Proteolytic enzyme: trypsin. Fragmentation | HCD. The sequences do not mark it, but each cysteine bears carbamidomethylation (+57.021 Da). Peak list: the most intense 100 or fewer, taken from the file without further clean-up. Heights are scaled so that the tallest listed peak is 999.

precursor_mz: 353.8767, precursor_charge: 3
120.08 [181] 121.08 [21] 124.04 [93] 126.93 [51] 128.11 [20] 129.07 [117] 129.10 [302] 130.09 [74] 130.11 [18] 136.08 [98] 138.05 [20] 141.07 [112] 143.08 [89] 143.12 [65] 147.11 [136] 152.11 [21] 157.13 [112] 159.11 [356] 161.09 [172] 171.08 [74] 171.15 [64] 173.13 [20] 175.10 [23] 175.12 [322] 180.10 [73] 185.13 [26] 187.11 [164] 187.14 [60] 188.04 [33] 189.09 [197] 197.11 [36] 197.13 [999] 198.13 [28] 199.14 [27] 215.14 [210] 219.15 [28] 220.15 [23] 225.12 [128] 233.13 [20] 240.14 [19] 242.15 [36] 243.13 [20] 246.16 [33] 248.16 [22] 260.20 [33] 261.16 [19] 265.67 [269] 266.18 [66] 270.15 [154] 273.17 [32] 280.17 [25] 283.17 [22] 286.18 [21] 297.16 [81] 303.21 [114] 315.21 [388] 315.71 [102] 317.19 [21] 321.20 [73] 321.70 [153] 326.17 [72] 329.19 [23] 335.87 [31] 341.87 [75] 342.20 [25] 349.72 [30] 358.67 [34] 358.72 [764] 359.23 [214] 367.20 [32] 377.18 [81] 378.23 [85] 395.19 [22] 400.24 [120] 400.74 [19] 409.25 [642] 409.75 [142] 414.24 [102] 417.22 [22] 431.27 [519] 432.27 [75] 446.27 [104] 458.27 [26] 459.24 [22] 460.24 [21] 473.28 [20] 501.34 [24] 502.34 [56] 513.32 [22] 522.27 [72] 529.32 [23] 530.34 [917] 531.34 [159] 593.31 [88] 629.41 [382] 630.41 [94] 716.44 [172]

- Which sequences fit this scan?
  ELTSVVQKR (0.99)

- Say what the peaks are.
  530.34 (y4+); 358.72 (y6++); 409.25 (y7++); 431.27 (y3+); 315.21 (y5++); 629.41 (y5+); 159.11 (internal-SV-CO); 175.12 (y1+); 265.67 (y4++); 359.23 (y6++ iso1); 215.14 (a2+); 189.09 (internal-TS); 161.09 (internal-TS-CO); 716.44 (y6+); 187.11 (internal-SV); 531.34 (y4+ iso1); 409.75 (y7++ iso1); 225.12 (b2-H2O+); 400.24 (y7-H2O++); 303.21 (y2+); 315.71 (y5++ iso1); 414.24 (y3-NH3+); 630.41 (y5+ iso1); 432.27 (y3+ iso1); 171.08 (internal-TS-H2O); 326.17 (b3-H2O+); 266.18 (y4++ iso1); 171.15 (internal-VV-CO); 273.17 (y7+++); 349.72 (y6-H2O++); 199.14 (internal-VV); 513.32 (y4-NH3+); 152.11 (y2++); 243.13 (b2+); 400.74 (y7-H2O++ iso1)